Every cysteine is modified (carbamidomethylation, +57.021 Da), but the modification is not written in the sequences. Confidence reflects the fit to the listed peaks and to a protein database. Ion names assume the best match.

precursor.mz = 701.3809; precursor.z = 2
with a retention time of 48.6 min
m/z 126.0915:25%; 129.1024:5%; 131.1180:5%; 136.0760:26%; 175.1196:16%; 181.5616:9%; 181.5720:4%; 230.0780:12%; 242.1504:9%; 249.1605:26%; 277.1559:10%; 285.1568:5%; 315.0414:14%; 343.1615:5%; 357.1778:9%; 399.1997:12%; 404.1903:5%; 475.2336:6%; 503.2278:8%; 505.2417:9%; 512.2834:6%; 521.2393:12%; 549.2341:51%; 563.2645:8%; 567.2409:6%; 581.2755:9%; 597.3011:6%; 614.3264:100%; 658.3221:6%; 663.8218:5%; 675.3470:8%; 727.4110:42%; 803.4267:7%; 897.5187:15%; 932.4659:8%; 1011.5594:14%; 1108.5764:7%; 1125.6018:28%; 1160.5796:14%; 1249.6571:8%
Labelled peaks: y1 +R 175.12; y3 +ND 404.19; y5 +PI 614.33; y6 +L 727.41; y7 +K[+42.0106] 897.52; y8 +N 1011.56; y9 +N 1125.60; b2 +YL 277.16; b4 +NN 505.24; b5 +K[+42.0106] 675.35; y5-17 597.30; y9-17 1108.58; b5-17 658.32; a2 249.16; int. ND 230.08; int. NK[+42.0106] 285.16; int. IND 343.16; int. NNK[+42.0106] 399.20; int. LNNK[+42.0106] 512.28; immonium K(ac)-17 126.09; immonium Y 136.08
Candidate: YLNNK[+42.0106]LPINDR
Conf.: 0.99
Modifications: acetylation on K5
Chemical formula: C62H100N18O19
Calculated monoisotopic mass: 1400.7412 Da
Error: +4.3 ppm
Backbone bonds with an ion: 7 of 10
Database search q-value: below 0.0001
Measured neutral mass: 1400.747 Da

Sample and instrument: Sample species: Saccharomyces cerevisiae. Conditions of this sample: material: cells; medium: medium lacking leucine and uracil. For digestion, trypsin was used. The measurements used Orbitrap Eclipse as the mass spectrometer and HCD for fragmentation.